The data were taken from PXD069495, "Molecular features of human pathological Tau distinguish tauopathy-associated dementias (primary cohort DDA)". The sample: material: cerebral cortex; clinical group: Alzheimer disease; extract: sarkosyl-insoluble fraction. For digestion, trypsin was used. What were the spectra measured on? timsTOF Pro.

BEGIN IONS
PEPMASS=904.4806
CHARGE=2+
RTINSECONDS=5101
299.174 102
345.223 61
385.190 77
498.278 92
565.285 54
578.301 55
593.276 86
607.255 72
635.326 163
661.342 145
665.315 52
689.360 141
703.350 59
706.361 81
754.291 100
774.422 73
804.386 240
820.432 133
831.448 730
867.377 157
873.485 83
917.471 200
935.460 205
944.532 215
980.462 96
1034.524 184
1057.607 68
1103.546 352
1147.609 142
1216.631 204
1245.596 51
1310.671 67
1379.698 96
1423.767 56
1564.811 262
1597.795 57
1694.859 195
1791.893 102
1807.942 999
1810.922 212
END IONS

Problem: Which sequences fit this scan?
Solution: LPC[Propionamide]IYLVDSGGAYLPR
Confidence: 99%

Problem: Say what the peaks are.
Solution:
1807.942: p
935.460: y9
1694.859: y15
1034.524: y10
661.342: b5
1147.609: y11
820.432: y8
498.278: b4
873.485: b7
385.190: b3
774.422: b6
1310.671: y12
1597.795: y14
1423.767: y13

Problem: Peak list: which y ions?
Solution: y8, y9, y10, y11, y12, y13, y14 and y15.

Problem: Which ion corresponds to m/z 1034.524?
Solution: Peak m/z 1034.524 -> y10: the last 10 residues (VDSGGAYLPR), charge 1+.

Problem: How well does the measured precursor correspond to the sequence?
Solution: The calculated m/z equals 904.4742; accordingly, the error equals +7.1 ppm.

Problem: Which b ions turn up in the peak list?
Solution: b3, b4, b5, b6 and b7.